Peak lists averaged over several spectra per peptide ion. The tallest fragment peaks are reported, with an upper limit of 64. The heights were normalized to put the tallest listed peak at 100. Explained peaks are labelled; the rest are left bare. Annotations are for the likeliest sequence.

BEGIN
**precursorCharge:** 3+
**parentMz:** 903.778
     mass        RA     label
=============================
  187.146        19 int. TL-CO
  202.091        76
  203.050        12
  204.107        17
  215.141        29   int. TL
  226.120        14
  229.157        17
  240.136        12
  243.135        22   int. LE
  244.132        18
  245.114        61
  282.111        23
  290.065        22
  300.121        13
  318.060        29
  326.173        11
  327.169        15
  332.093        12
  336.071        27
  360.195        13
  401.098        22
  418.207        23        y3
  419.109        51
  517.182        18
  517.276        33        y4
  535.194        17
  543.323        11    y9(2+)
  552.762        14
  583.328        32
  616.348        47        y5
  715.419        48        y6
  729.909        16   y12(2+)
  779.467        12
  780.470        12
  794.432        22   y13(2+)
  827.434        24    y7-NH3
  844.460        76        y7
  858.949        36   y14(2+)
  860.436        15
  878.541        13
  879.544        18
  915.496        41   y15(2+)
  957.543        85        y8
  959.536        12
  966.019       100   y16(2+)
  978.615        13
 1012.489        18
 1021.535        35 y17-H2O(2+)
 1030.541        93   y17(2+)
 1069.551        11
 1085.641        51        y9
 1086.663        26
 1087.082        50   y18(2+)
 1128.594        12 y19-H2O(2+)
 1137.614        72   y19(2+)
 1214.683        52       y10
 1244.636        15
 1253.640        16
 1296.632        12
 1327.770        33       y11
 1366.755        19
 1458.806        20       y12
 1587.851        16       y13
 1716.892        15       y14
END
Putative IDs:
- EC[+203.0794]TLETLEEMLEKLEVVVNER 0.99
Modifications: an N-acetylhexosamine on C2
Formula: C114H193N27O44S2
Calculated mass: 2708.3136 Da
Bond coverage: 17 of 20
Protein: DNA-binding protein H-NS (hns, P0ACF8)
Species: Escherichia coli
Order taken from the database: E1-C2, N19-R21

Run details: Source species: Escherichia coli. MS2 fragmentation method: HCD.